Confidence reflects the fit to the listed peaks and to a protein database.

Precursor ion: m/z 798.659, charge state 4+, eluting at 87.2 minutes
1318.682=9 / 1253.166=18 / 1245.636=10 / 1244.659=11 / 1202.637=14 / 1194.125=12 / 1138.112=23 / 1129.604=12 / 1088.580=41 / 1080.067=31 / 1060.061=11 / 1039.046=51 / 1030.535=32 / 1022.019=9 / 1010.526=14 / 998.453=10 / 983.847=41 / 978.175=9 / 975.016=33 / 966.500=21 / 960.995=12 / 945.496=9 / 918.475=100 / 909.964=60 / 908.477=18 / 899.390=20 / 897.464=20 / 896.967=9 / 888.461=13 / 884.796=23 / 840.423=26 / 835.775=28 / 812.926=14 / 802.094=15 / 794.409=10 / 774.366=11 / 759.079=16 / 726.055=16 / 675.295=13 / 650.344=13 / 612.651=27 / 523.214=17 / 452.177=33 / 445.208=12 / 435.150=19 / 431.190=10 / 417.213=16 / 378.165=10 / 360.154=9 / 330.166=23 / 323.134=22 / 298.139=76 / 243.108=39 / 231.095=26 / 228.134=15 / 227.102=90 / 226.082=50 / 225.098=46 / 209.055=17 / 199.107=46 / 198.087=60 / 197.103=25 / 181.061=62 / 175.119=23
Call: QNPEAFTEVVQLPNHFSNRYYNRLVR
Certainty: 0.90
Other possibilities: none in contention
PTMs: none
Calculated mass: 3190.6061 Da
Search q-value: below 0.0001
Organism: Equus caballus
Precursor neutral mass: 3190.607 Da
Stretches of unproven order: Q1-N2, P3-E4, P13-N14, H15-V25
Fragment annotation:
175.119,y1
199.107,internal-PE-CO
225.098,b2-H2O
226.082,b2-NH3
227.102,internal-PE
228.134,internal-VQ
243.108,b2
298.139,internal-PEA
323.134,b3-NH3
330.166,internal-TEV
360.154,internal-FTE-H2O
378.165,internal-FTE
445.208,internal-PEAF
452.177,b4-NH3
523.214,b5-NH3
612.651,y14³⁺
650.344,y15³⁺
675.295,internal-PEAFTE
726.055,y17³⁺
759.079,y18³⁺
794.409,precursor-NH3⁴⁺
802.094,y19³⁺
812.926,y12²⁺
835.775,y20³⁺
884.796,y21³⁺
899.390,b8-H2O
908.477,y22³⁺
909.964,y14-NH3²⁺
918.475,y14²⁺
975.016,y15²⁺
983.847,y24³⁺
998.453,b9-H2O
1030.535,y16-NH3²⁺
1039.046,y16²⁺
1080.067,y17-NH3²⁺
1088.580,y17²⁺
1129.604,y18-NH3²⁺
1138.112,y18²⁺
1194.125,y19-NH3²⁺
1202.637,y19²⁺
1253.166,y20²⁺

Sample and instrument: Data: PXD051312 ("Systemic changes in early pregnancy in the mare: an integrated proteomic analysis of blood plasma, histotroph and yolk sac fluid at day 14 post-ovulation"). Taxonomy: Equus caballus. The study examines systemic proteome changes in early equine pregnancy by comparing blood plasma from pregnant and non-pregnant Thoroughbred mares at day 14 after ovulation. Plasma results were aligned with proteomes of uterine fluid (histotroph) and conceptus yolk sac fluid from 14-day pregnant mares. The protease used was trypsin. Fragmentation: HCD.